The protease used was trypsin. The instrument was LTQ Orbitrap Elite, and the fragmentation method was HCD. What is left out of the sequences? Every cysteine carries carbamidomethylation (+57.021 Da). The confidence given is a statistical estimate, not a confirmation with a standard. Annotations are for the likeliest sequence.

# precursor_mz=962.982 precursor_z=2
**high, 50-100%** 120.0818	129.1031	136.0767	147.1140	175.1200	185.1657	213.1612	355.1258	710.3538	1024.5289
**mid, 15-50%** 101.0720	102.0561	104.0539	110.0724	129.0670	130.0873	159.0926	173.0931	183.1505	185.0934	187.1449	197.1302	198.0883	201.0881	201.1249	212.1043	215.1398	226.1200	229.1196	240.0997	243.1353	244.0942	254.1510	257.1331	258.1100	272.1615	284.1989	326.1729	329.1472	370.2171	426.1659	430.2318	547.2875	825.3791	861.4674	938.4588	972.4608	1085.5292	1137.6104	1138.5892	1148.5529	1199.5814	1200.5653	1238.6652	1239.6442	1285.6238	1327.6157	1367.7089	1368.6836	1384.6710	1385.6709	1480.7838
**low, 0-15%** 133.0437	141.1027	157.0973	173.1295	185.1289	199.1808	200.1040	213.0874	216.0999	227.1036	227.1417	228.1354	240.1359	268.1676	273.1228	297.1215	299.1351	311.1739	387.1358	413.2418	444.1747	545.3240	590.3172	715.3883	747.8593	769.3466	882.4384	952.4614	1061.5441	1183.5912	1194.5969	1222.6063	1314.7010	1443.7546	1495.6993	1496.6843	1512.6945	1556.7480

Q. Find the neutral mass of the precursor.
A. It comes to 1923.949 Da, via (m/z − 1.00728) × 2.

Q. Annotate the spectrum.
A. 175.1200 -> y(1); 547.2875 -> y(5); 710.3538 -> y(6); 825.3791 -> y(7); 938.4588 -> y(8); 1085.5292 -> y(9); 1199.5814 -> y(10); 1327.6157 -> y(12); 1384.6710 -> y(13); 1512.6945 -> y(14); 213.1612 -> b(2); 284.1989 -> b(3); 413.2418 -> b(4); 273.1228 -> y(2)-17; 1495.6993 -> y(14)-17; 747.8593 -> y(14)-18^2; 185.1657 -> a(2); 329.1472 -> int(AEQ); 101.0720 -> imm Q; 102.0561 -> imm E; 120.0818 -> imm F; 136.0767 -> imm Y; 1385.6709 -> y(13)+i

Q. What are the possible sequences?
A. VLAEQGGANFLDYGSIDR (almost certain, 99%)

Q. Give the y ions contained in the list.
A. y1, y5, y6, y7, y8, y9, y10, y12, y13 and y14.

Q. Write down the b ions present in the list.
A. b2, b3 and b4.

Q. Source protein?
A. Elongation factor Tu (TUF1, Q5ABC3), residues 59 to 76.